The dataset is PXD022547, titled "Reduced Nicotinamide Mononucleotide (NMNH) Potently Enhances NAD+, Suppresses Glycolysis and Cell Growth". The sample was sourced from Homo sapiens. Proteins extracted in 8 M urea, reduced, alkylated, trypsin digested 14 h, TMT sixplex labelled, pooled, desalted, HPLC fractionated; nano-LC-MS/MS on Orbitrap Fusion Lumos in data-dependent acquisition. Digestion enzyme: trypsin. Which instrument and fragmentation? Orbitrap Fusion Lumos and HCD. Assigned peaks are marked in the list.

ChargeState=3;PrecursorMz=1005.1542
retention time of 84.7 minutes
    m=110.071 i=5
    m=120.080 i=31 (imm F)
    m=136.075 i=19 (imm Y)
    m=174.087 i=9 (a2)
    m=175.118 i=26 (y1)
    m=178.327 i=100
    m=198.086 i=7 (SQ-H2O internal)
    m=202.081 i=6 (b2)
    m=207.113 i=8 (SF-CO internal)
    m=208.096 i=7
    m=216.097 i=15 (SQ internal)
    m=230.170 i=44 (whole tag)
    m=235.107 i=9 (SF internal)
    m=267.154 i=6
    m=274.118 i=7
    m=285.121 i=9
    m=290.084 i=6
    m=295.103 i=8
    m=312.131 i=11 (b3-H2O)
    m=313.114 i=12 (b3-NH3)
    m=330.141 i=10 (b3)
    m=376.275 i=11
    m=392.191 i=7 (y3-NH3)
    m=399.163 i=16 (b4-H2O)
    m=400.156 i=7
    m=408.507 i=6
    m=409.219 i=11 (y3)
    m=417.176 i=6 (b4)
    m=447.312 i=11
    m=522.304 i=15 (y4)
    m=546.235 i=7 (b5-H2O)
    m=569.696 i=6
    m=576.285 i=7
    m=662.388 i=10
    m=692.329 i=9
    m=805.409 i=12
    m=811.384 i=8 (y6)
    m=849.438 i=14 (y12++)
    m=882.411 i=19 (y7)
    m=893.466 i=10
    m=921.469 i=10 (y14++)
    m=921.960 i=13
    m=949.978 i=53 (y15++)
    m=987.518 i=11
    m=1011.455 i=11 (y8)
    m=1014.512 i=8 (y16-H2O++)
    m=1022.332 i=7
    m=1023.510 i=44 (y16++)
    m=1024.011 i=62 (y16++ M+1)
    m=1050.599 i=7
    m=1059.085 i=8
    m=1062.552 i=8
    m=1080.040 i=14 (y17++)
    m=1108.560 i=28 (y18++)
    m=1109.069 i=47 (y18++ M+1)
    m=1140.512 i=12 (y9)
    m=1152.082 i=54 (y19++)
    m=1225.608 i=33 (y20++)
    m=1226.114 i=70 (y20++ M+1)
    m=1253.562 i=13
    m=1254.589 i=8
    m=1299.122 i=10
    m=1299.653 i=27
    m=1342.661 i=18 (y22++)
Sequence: NSQSFFSGLFGGSSK[+229.1629]IEEAC[+57.0215]EIYAR
Confidence in the match: 99%
Other contenders: none close
Modifications: a TMT 6/10/11-plex tag on K15 and carbamidomethylation on C20
Formula: C130[13C]4H202N33[15N]O43S
Theoretical neutral mass: 3012.4490 Da
Error: -2.7 ppm
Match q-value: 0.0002
Source protein: Alpha-soluble NSF attachment protein (NAPA, P54920)
Position in protein: 23-47
Precursor neutral mass: 3012.441 Da
Residues whose order the peaks leave open: N1-S2, G12-S13, S14-I16, C20-E21, Y23-A24